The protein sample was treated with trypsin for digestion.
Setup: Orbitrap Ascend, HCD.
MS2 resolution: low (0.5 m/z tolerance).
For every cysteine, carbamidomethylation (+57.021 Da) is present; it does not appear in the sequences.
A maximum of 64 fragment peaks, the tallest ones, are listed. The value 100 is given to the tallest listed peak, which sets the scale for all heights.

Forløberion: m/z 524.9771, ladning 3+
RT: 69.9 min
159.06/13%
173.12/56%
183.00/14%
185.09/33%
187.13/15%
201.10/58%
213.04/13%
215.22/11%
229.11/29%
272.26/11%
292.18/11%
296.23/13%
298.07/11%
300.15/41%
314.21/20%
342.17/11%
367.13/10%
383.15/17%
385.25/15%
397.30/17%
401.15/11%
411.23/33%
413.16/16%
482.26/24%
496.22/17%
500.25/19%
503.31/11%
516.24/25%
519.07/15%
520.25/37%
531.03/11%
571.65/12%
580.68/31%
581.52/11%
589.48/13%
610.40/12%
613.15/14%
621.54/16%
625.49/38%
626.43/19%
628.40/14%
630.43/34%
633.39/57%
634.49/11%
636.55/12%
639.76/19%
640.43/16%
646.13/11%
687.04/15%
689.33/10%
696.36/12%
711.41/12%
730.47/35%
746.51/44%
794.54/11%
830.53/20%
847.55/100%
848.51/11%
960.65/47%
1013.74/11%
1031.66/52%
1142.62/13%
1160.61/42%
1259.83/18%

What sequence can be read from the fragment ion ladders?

A precursor at m/z 524.9771 with charge 3+ means a neutral mass of 1571.909 Da.

From the C-terminus, the y series, with water plus one proton (19.018) as its origin:
y2 292.18: +273.16 = a gap that fits C(+57.02) + L/I, or S + W (order open)
y4 520.25: +228.07 = a gap that fits D + L/I, or E + V, or M + P, or N + N (order open)
y5 633.39: +113.14 = L/I
y6 746.51: +113.12 = L/I
y7 847.55: +101.04 = T
y8 960.65: +113.10 = L/I
y9 1031.66: +71.01 = A
y10 1160.61: +128.95 = E
y11 1259.83: +99.22 = V
The gap from the last y ion to the whole peptide (MH+) is 313.09, which corresponds to a gap, not read here

b series from the N-terminal end, starting value H+ (1.007):
b2 201.10: +200.09 = a gap that fits A + E, or L/I + S, or T + V (order open)
b3 314.21: +113.11 = L/I

Together the steps give <gap 200.09>LVEALTLL<gap 228.07><gap 273.16>, with each open stretch written as its mass. Read L as L or I.

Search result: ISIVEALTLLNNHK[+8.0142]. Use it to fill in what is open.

200.09 Da is IS, whose residues add up to 200.116.
228.07 Da is NN, whose residues add up to 228.086.
273.16 Da is HK[+8.0142], whose residues add up to 273.168.
Total: 1571.913 Da calculated, 1571.909 Da from the precursor.

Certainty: 0.99
Marked peaks: [(292.18, "y_2"), (520.25, "y_4"), (633.39, "y_5"), (746.51, "y_6"), (847.55, "y_7"), (960.65, "y_8"), (1031.66, "y_9"), (516.24, "y_9++"), (1160.61, "y_10"), (580.68, "y_10++"), (1259.83, "y_11"), (630.43, "y_11++"), (687.04, "y_12++"), (730.47, "y_13++"), (201.10, "b_2"), (314.21, "b_3"), (503.31, "y_4-NH3"), (830.53, "y_7-NH3"), (621.54, "y_11-H2O++"), (296.23, "b_3-H2O"), (173.12, "a_2"), (634.49, "y_5 isotope"), (848.51, "y_7 isotope")]